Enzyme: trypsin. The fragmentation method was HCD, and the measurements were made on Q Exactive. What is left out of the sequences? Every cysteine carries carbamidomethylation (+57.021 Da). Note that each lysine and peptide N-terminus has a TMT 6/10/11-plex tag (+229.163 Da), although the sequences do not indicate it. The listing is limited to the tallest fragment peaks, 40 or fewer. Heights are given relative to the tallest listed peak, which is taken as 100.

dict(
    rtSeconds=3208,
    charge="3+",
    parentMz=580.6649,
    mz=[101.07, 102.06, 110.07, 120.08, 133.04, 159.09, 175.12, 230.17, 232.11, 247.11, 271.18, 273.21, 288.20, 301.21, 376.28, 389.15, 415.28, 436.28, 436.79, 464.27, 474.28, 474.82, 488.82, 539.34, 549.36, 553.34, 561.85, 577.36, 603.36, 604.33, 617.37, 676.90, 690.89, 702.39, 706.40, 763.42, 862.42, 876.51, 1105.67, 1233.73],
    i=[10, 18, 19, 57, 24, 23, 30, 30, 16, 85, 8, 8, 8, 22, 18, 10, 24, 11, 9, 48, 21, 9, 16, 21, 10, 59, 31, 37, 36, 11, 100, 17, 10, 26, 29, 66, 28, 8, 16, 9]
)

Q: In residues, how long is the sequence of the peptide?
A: Number of residues: 10.

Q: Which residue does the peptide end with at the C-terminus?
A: M = methionine.

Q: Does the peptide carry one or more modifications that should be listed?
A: None to report.

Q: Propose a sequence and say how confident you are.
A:
* KIEFEQFLPM, probability 99%

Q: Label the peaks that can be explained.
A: 101.07 Q immonium, 102.06 E immonium, 120.08 F immonium, 230.17 whole tag, 247.11 y2, 415.28 b3 2+, 488.82 b4 2+, 553.34 b5 2+, 617.37 b6 2+, 690.89 b7 2+, 1105.67 b5, 1233.73 b6

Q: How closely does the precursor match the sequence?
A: The calculated m/z is 580.6651, so the error is -0.3 ppm.

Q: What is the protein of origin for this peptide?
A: Myosin light chain 1/3, skeletal muscle isoform (MYL1, P05976), residues 107 to 116.